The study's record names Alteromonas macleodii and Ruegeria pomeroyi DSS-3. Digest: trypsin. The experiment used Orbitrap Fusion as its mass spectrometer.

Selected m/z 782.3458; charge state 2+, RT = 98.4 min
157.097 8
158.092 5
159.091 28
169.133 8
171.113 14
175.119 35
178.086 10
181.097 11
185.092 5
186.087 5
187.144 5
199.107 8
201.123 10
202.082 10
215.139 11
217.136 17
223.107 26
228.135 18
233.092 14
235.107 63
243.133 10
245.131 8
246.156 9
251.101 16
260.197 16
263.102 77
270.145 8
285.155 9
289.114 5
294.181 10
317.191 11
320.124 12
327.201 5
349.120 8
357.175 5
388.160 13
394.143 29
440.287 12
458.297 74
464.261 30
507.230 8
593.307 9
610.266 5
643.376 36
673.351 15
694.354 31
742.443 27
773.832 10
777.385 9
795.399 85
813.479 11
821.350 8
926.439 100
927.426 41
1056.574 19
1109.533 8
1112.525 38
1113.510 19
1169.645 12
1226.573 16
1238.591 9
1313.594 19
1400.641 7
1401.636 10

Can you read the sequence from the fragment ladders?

The precursor appears at m/z 782.3458 with charge 2+; its neutral mass is 1562.677 Da.

Beginning at water plus a proton (19.018), read the y ions from the C-terminus:
y1 175.119: +156.101 = R
y2 246.156: +71.037 = A
y3 317.191: +71.035 = A
y4 464.261: +147.070 = F
y5 593.307: +129.046 = E
y6 694.354: +101.047 = T
y7 795.399: +101.045 = T
y8 926.439: +131.040 = M
y9 1112.525: +186.086 = W
y10 1226.573: +114.048 = N
y11 1313.594: +87.021 = S
y12 1400.641: +87.047 = S
MH+ - last y ion: 163.04 = Y

Assigned peptide YSSNWMTTEFAAR, theoretical mass 1562.682 Da.

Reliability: firm
Explained peaks:
y1-NH3 158.092
W immonium 159.091
y1 175.119
int(SN) 202.082
a2 223.107
b2-H2O 233.092
y2 246.156
b2 251.101
int(SSN) 289.114
y3 317.191
b3-H2O 320.124
int(SNW) 388.160
y4 464.261
y5 593.307
y6 694.354
parent-NH3++ 773.832
y7-H2O 777.385
y7 795.399
y8 926.439
y9 1112.525
y10 1226.573
y11 1313.594
y12 1400.641
y12 M+1 1401.636
Probably mixed in: DFMLENAVGQPTIK, charge 2, m/z 781.90; its peaks: y2 260.197, b2 263.102, b3 394.143, y4 458.297, b4 507.230, y6 643.376, y7 742.443, y8 813.479, b7 821.350, y10 1056.574, y11 1169.645